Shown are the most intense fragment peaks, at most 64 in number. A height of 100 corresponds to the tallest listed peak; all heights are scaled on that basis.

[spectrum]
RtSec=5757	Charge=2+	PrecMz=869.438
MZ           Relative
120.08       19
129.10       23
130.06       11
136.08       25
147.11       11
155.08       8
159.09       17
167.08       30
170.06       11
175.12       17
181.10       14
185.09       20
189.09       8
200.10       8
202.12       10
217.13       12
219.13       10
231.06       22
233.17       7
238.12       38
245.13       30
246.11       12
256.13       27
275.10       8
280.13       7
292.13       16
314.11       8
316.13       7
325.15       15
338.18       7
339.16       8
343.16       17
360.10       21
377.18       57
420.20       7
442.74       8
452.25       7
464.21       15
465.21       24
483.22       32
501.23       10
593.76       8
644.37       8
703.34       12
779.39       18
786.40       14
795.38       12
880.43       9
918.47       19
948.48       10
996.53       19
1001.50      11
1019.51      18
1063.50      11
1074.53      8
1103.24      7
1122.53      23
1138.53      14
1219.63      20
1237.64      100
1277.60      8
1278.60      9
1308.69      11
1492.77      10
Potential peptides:
1. SGTPSAPGSPLHSLETSL, 0.90
Molecular formula: C74H120N20O28
Calculated mass: 1736.8581 Da
Matched intensity: 34%
Bond coverage: 7 of 17
Source protein: Calcium-transporting ATPase (atp2b1a, A0A8C4IC83)
Taxon: Dicentrarchus labrax
Measured neutral mass: 1736.861 Da
Order taken from the database: S1-T3, P7-S9, P10-L11, H12-T16, S17-L18
Ion assignments: 219.13 -> y2, 238.12 -> GTP-H2O internal, 246.11 -> b3, 256.13 -> GTP internal, 325.15 -> b4-H2O, 338.18 -> LHS internal, 339.16 -> PGSP internal, 343.16 -> b4, 452.25 -> PGSPL internal, 483.22 -> b6-H2O, 501.23 -> b6, 786.40 -> y7, 996.53 -> y9, 1219.63 -> y12-H2O, 1237.64 -> y12, 1308.69 -> y13, 1492.77 -> y15

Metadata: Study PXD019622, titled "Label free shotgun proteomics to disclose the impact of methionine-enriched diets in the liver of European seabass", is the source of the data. Taxon: Dicentrarchus labrax. Experimental condition: material: liver; time: 85 days of feeding. Proteins were digested with trypsin. Mass spectrometer used: Q Exactive.